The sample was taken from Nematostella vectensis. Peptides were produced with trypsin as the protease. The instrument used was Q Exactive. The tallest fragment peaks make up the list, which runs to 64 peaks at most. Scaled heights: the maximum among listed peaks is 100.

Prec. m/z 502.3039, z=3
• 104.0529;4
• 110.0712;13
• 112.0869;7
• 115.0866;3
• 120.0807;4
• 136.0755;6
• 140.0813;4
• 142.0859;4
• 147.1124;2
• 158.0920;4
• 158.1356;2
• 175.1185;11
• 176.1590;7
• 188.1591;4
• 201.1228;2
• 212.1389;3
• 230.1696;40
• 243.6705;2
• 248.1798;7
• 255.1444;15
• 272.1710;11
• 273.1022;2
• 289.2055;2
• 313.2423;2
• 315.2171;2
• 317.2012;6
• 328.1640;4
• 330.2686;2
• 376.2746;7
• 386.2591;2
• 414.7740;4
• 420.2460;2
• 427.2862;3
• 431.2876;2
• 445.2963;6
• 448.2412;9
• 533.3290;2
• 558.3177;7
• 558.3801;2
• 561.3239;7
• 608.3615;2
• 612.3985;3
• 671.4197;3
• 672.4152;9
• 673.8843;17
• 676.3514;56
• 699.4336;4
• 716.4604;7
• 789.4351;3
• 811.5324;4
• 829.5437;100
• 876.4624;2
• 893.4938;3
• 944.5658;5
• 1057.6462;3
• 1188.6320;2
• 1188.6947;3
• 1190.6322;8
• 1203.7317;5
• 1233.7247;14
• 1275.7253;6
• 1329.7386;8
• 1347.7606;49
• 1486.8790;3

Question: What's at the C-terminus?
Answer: The residue is arginine (R).

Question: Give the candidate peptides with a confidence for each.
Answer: (+229.16)-SMLDISK(+229.16)PR (prob. 99%)

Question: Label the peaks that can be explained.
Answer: {"y5": 829.5437, "b4": 676.3514, "whole tag": 230.1696, "y2-NH3": 255.1444, "b7": 1233.7247, "y1": 175.1185, "y2": 272.1710, "b2": 448.2412, "R-NH3 immonium": 112.0869, "y4": 716.4604, "b3": 561.3239, "b1": 317.2012, "int(SK(+229.16))": 445.2963, "y6": 944.5658, "y5-H2O": 811.5324, "y4-NH3": 699.4336, "y1-NH3": 158.0920, "M immonium": 104.0529, "y8": 1188.6947, "y7": 1057.6462, "int(SK(+229.16)-H2O)": 427.2862, "y3-NH3": 612.3985, "b5": 789.4351, "int(ISK(+229.16))": 558.3801, "int(IS)": 201.1228, "b7-H2O 2+": 608.3615, "b6": 876.4624, "a2": 420.2460, "y3 2+": 315.2171, "a1": 289.2055, "a3": 533.3290}

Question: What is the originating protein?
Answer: Dynamin N-terminal domain-containing protein (NEMVEDRAFT_v1g196900, A7RGQ2), residues 765 to 773.

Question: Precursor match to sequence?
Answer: The theoretical m/z is 502.3022, which gives an error of +3.3 ppm.

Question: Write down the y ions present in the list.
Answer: y1, y2, y3, y4, y5, y6, y7 and y8.